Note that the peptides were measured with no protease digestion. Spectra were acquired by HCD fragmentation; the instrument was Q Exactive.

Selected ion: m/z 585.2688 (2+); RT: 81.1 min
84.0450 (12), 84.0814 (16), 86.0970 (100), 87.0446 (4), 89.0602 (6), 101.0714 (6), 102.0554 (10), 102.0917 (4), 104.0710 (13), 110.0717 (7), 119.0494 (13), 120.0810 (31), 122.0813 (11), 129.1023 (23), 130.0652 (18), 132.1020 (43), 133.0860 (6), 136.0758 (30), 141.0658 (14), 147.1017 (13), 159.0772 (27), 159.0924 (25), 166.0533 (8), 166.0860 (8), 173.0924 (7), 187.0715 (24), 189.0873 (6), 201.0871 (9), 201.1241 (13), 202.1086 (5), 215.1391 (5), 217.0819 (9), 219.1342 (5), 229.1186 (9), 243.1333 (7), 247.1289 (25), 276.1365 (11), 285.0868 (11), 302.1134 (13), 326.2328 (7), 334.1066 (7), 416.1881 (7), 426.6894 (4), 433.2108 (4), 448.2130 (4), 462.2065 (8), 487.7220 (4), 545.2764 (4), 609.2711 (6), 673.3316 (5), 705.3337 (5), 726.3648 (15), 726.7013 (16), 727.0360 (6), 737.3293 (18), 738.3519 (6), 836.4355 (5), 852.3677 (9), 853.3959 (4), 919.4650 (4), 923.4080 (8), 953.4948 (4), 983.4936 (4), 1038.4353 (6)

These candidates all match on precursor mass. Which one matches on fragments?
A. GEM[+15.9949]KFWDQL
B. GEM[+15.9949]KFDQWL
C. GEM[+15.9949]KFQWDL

C; GEM[+15.9949]KFQWDL. Matched b and y fragment ions: 7 for A, 9 for B and 11 for C.

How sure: high
Matched peaks:
E-H2O immonium: 84.0450
K-NH3 immonium: 84.0814
L/I immonium: 86.0970
Q immonium: 101.0714
E immonium: 102.0554
F immonium: 120.0810
y1: 132.1020
a2: 159.0772
W immonium: 159.0924
b2: 187.0715
y2-H2O: 229.1186
y2: 247.1289
int M[+15.9949]K: 276.1365
int WD: 302.1134
b3: 334.1066
y3: 433.2108
b4: 462.2065
b5-CH4SO: 545.2764
b5: 609.2711
b6-CH4SO: 673.3316
b6: 737.3293
y6: 836.4355
y7-CH4SO: 919.4650
b7: 923.4080
b8: 1038.4353